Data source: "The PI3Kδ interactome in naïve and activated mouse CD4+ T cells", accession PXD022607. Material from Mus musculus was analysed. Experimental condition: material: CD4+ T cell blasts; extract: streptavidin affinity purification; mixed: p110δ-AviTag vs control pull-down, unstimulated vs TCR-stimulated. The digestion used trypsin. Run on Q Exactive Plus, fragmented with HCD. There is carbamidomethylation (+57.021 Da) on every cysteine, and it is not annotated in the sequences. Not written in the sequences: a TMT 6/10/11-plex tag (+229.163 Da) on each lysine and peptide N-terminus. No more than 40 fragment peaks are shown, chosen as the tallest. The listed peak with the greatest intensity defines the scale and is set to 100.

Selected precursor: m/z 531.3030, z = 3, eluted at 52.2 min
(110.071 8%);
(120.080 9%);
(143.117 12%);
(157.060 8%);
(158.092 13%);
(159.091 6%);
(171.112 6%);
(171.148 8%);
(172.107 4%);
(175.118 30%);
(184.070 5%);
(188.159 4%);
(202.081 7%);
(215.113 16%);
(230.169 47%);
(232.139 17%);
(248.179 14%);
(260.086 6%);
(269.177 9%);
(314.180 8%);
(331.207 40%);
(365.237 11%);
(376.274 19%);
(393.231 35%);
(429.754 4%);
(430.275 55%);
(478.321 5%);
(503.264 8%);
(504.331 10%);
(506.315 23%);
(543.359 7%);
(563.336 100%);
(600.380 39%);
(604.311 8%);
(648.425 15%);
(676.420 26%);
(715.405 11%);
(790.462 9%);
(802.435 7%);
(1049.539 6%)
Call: YLGINSDGLVVGR - 99%
Mods: only the fixed ones
Calculated monoisotopic mass: 1590.8932 Da
Share of listed intensity explained: 82%
Bond coverage: 12 of 12
Taxon: Mus musculus
Precursor neutral mass: 1590.887 Da
Fragment assignments:
(110.071 8%) "n/a";
(120.080 9%) "n/a";
(143.117 12%) "internal-LG-28";
(157.060 8%) "n/a";
(158.092 13%) "y1-17";
(159.091 6%) "n/a";
(171.112 6%) "internal-LG";
(171.148 8%) "n/a";
(172.107 4%) "n/a";
(175.118 30%) "y1";
(184.070 5%) "internal-NS-18";
(188.159 4%) "n/a";
(202.081 7%) "internal-NS";
(215.113 16%) "y2-17";
(230.169 47%) "tag ion";
(232.139 17%) "y2";
(248.179 14%) "n/a";
(260.086 6%) "internal-SDG";
(269.177 9%) "n/a";
(314.180 8%) "y3-17";
(331.207 40%) "y3";
(365.237 11%) "a1";
(376.274 19%) "n/a";
(393.231 35%) "b1";
(429.754 4%) "n/a";
(430.275 55%) "y4";
(478.321 5%) "a2";
(503.264 8%) "n/a";
(504.331 10%) "n/a";
(506.315 23%) "b2";
(543.359 7%) "y5";
(563.336 100%) "b3";
(600.380 39%) "y6";
(604.311 8%) "n/a";
(648.425 15%) "a4";
(676.420 26%) "b4";
(715.405 11%) "y7";
(790.462 9%) "b5";
(802.435 7%) "y8";
(1049.539 6%) "b8"